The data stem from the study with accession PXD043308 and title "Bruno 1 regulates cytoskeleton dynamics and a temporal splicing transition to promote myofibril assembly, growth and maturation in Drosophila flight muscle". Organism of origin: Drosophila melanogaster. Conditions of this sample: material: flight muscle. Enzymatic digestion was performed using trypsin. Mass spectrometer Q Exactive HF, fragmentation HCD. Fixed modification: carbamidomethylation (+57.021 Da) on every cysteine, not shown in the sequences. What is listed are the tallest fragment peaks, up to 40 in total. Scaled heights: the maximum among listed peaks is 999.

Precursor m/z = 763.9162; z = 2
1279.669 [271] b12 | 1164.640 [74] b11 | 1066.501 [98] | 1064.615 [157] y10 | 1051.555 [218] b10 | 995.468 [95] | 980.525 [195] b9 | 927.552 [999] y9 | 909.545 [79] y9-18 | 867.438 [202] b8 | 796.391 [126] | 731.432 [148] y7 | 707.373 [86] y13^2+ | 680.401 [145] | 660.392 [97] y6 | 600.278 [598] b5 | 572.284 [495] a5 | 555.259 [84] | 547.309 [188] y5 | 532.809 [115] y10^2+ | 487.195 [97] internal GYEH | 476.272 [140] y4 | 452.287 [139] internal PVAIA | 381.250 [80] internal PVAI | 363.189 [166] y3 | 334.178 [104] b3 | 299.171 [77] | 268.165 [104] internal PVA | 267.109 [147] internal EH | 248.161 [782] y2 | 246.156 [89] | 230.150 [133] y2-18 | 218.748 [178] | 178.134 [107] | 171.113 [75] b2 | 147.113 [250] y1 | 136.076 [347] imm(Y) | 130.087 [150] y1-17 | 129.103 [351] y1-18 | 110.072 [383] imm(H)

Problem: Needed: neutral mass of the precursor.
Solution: 1525.818 Da, from (m/z − 1.00728) × 2.

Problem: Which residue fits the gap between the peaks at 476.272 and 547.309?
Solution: Observed difference: 71.037. Matching residue: alanine (A). Residue mass: 71.037.

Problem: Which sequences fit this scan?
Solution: LGYEHPVAIALDTK - very strong, 99%

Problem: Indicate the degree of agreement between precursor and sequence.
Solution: Error +2.5 ppm vs. calculated m/z 763.9143.

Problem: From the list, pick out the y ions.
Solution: y1, y2, y3, y4, y5, y6, y7, y9, y10 and y13.

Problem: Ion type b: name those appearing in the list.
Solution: b2, b3, b5, b8, b9, b10, b11 and b12.

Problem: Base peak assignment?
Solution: m/z 927.552 = y9; the last 9 residues (PVAIALDTK), charge 1+.